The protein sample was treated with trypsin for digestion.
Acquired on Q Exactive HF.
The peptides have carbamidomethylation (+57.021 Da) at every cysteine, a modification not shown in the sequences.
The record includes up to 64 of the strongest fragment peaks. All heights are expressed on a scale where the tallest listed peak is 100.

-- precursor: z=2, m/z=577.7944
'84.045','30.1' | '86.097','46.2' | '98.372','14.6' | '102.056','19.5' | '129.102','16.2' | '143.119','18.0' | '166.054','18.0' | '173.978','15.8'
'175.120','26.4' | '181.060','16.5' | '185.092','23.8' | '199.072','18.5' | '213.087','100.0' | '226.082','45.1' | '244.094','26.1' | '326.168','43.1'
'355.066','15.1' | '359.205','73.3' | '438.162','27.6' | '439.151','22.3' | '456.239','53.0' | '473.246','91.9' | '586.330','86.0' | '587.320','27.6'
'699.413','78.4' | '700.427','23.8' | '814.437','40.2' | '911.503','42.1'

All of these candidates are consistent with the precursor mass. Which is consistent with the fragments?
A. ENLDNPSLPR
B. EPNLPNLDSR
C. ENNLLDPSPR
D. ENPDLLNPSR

Choice D, ENPDLLNPSR.

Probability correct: 0.99
Identified fragments: {"175.120": "y1", "359.205": "y3", "473.246": "y4", "586.330": "y5", "699.413": "y6", "814.437": "y7", "911.503": "y8", "244.094": "b2", "226.082": "b2-H2O", "438.162": "b4-H2O", "439.151": "b4-NH3", "102.056": "a1", "185.092": "internal PS", "213.087": "internal PD", "84.045": "imm(E-H2O)", "86.097": "imm(L/I)"}